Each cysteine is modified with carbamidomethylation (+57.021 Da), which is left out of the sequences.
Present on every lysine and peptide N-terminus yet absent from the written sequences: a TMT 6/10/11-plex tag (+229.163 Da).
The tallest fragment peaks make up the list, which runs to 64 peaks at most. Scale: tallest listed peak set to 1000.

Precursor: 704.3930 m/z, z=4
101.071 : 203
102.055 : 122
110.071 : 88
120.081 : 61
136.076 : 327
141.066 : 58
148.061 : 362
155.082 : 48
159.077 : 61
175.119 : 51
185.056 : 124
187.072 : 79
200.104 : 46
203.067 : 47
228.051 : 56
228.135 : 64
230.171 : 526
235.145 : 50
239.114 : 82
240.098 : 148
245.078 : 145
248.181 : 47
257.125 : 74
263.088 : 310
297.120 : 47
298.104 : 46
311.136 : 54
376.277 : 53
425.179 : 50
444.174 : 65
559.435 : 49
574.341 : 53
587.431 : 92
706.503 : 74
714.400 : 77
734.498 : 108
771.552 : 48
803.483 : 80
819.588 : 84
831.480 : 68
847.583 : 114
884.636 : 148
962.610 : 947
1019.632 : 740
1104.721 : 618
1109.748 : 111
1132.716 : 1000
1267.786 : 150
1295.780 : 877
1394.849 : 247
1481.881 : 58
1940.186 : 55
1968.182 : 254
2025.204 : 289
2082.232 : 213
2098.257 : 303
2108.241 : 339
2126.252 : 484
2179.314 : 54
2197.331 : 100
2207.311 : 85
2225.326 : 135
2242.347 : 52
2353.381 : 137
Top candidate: KFLDGIYVSEKGTVQQADE
Certainty: 99%
Other contenders: none found
Modifications: only the fixed ones | Elemental formula: C118[13C]12H207N26[15N]3O39 | Precursor mass error: +0.3 ppm | Intensity explained: 84% | Taxon: Homo sapiens | Order taken from the database: E10-K11, Q16-A17
Peak assignments:
101.071 : 203 [imm(Q)]
102.055 : 122 [imm(E)]
110.071 : 88 [?]
120.081 : 61 [imm(F)]
136.076 : 327 [imm(Y)]
141.066 : 58 [internal GT-H2O]
148.061 : 362 [y1]
155.082 : 48 [?]
159.077 : 61 [internal GT]
175.119 : 51 [?]
185.056 : 124 [?]
187.072 : 79 [internal AD]
200.104 : 46 [internal QA]
203.067 : 47 [?]
228.051 : 56 [?]
228.135 : 64 [internal VQ]
230.171 : 526 [intact tag]
235.145 : 50 [?]
239.114 : 82 [?]
240.098 : 148 [?]
245.078 : 145 [y2-H2O]
248.181 : 47 [?]
257.125 : 74 [internal QQ]
263.088 : 310 [y2]
297.120 : 47 [?]
298.104 : 46 [?]
311.136 : 54 [?]
376.277 : 53 [?]
425.179 : 50 [?]
444.174 : 65 [y4-H2O]
559.435 : 49 [a1]
574.341 : 53 [internal SEK]
587.431 : 92 [b1]
706.503 : 74 [a2]
714.400 : 77 [?]
734.498 : 108 [b2]
771.552 : 48 [?]
803.483 : 80 [?]
819.588 : 84 [a3]
831.480 : 68 [?]
847.583 : 114 [b3]
884.636 : 148 [?]
962.610 : 947 [b4]
1019.632 : 740 [b5]
1104.721 : 618 [a6]
1109.748 : 111 [?]
1132.716 : 1000 [b6]
1267.786 : 150 [a7]
1295.780 : 877 [b7]
1394.849 : 247 [b8]
1481.881 : 58 [b9]
1940.186 : 55 [a11]
1968.182 : 254 [b11]
2025.204 : 289 [b12]
2082.232 : 213 [?]
2098.257 : 303 [a13]
2108.241 : 339 [b13-H2O]
2126.252 : 484 [b13]
2179.314 : 54 [?]
2197.331 : 100 [a14]
2207.311 : 85 [b14-H2O]
2225.326 : 135 [b14]
2242.347 : 52 [?]
2353.381 : 137 [b15]

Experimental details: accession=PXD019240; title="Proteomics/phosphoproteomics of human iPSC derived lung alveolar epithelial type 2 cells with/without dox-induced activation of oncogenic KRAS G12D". Sample origin: Homo sapiens. The sample: strain: iPSC line with NKX2-1 GFP and SFTPC tdTomato reporters; material: iPSC-derived alveolar epithelial type 2 cells; genotype: doxycycline-inducible KRAS G12D in AAVS1; extract: whole proteome; tmt mix: doxycycline vs vehicle. Digested with trypsin. Mass spectrometer used: Q Exactive HF-X. The software merged each recognised isotope cluster into one peak at charge 1.